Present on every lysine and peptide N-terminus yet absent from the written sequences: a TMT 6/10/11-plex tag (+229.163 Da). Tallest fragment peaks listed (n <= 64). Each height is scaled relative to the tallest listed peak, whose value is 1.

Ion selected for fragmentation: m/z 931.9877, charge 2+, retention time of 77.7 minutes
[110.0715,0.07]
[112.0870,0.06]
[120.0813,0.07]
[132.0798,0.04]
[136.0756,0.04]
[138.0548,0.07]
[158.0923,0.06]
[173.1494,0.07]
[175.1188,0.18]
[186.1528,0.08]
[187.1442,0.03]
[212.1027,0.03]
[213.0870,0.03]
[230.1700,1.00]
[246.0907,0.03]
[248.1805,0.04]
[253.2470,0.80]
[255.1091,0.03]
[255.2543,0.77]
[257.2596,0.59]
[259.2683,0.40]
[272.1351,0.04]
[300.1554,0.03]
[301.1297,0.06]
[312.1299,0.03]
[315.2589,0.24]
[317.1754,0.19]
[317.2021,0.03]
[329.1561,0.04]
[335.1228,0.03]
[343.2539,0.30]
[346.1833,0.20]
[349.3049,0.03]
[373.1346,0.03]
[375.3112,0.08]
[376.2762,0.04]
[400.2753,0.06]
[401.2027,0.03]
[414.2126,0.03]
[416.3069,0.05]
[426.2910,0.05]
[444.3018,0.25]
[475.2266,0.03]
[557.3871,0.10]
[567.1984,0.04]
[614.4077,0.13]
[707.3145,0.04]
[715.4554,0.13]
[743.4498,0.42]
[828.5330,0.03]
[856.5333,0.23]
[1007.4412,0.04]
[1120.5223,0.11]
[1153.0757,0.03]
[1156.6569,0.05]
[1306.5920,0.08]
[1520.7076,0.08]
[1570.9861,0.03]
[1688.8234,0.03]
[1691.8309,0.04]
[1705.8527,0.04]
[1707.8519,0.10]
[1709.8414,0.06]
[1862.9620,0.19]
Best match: LTLGEIWNMTEGNR [very strong]
Formula: C78[13C]4H132N21[15N]O25S
Bonds covered: 10 of 13
Protein match: Peroxygenase (KIW84_063752, A0A9D4W9R0)
Protein positions: 168-181
Observed mass: 1861.961 Da
Order taken from the database: W7-N8, M9-T10, G12-N13
What each peak is: 112.0870 imm R-17, 158.0923 y1-17, 175.1188 y1, 230.1700 cleaved tag, 272.1351 y2-17, 300.1554 internal LGE, 315.2589 a1, 329.1561 y3-17, 343.2539 b1, 346.1833 y3, 401.2027 internal TLGE, 414.2126 internal IWN, 416.3069 a2, 426.2910 b2-18, 444.3018 b2, 475.2266 y4, 557.3871 b3, 614.4077 b4, 707.3145 y6, 715.4554 a5, 743.4498 b5, 856.5333 b6, 1007.4412 y8, 1120.5223 y9, 1156.6569 b8, 1306.5920 y11, 1520.7076 y13, 1862.9620 prec

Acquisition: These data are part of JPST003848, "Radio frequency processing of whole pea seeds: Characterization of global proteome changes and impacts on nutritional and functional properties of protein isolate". Origin (species): Lathyrus oleraceus subsp. oleraceus. Conditions of this sample: material: seed protein isolate. The protein sample was treated with trypsin for digestion. Measurements were performed with Q Exactive as the instrument.